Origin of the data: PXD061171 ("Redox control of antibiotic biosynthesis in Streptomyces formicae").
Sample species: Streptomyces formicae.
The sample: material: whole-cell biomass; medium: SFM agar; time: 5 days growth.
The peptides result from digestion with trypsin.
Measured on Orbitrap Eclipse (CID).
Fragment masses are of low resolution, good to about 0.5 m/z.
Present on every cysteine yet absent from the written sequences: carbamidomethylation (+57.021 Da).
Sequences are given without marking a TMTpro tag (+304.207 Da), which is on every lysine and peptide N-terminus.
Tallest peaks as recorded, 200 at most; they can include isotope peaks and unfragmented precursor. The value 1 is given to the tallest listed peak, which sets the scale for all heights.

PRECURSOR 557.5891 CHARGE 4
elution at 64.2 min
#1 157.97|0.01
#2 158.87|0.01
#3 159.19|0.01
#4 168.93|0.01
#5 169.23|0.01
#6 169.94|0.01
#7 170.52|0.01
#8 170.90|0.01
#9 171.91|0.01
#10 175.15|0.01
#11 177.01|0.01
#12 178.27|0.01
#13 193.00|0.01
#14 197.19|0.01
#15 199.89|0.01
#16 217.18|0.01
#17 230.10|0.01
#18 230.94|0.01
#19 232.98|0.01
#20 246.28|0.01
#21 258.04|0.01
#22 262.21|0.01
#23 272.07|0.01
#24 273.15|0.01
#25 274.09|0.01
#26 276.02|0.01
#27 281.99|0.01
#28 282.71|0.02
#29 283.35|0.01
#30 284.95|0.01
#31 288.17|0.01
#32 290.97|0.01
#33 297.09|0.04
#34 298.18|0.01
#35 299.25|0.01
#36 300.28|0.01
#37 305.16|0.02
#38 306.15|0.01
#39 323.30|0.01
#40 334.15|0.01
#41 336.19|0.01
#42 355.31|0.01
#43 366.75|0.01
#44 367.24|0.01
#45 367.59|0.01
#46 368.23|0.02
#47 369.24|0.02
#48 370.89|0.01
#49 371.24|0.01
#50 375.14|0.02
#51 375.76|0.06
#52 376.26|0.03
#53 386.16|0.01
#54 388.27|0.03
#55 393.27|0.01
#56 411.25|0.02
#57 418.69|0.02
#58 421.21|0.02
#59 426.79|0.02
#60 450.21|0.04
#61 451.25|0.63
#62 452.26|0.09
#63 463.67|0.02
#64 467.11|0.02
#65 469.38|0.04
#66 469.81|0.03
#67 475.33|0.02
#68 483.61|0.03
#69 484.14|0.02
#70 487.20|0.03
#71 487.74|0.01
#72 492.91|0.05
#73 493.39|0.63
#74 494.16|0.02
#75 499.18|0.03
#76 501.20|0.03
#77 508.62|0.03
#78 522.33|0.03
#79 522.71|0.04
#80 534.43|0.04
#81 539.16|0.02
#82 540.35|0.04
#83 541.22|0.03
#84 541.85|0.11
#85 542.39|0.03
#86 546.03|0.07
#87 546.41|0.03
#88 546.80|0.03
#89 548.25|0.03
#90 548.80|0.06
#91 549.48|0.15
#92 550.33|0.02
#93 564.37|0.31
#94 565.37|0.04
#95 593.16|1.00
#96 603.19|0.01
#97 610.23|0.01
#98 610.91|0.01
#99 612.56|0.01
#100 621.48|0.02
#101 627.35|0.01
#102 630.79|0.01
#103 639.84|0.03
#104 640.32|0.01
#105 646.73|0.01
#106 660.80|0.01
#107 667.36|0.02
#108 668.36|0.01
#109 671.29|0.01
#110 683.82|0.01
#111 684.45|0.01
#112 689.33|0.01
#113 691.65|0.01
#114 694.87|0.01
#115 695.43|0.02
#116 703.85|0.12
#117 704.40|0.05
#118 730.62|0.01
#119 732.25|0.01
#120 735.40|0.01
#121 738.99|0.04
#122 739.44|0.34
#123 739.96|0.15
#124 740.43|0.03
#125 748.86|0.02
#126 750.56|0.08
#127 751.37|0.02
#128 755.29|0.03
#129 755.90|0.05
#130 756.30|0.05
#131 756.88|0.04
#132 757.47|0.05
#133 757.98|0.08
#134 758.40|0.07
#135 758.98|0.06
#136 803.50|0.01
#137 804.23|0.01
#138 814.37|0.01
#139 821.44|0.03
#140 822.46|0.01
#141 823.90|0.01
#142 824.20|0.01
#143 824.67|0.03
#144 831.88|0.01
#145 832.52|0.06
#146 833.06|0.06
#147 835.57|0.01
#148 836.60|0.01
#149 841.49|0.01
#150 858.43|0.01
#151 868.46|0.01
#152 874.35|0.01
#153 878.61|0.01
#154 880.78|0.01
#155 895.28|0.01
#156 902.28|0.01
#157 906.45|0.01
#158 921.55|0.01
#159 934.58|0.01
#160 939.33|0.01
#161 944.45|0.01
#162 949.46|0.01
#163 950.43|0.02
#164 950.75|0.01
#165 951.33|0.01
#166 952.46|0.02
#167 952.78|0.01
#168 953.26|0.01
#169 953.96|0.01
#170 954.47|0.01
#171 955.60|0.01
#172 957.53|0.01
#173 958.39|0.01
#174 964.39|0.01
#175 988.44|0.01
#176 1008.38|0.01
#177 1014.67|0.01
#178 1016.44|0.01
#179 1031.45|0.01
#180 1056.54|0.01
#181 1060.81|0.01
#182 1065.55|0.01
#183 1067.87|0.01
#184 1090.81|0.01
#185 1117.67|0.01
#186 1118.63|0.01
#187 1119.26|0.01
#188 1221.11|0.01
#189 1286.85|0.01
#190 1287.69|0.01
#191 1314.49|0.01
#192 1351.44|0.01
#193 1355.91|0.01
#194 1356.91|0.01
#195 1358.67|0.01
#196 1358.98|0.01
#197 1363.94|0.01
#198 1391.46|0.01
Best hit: AGTSGKPAQAWLK, probability 99%
Mods: only the fixed ones; Chemical formula: C83[13C]21H170N20[15N]6O26; Theoretical neutral mass: 2226.3306 Da; Precursor error: -1.5 ppm; Bonds covered: 7 of 12; From protein: FAD-linked oxidoreductase family (KY5_3818, A0A291QBF2); Taxon: Streptomyces formicae; Precursor neutral mass: 2226.327 Da
Ion assignments:
282.71  y2++
375.76  y3++
376.26  b1
451.25  y1
452.26  y1 iso1
534.43  b3
546.41  y2-H2O
564.37  y2
565.37  y2 iso1
639.84  b8++
703.85  b9++
739.44  b10++
750.56  y3
751.37  y3 iso1
821.44  y4
822.46  y4 iso1
832.52  b11++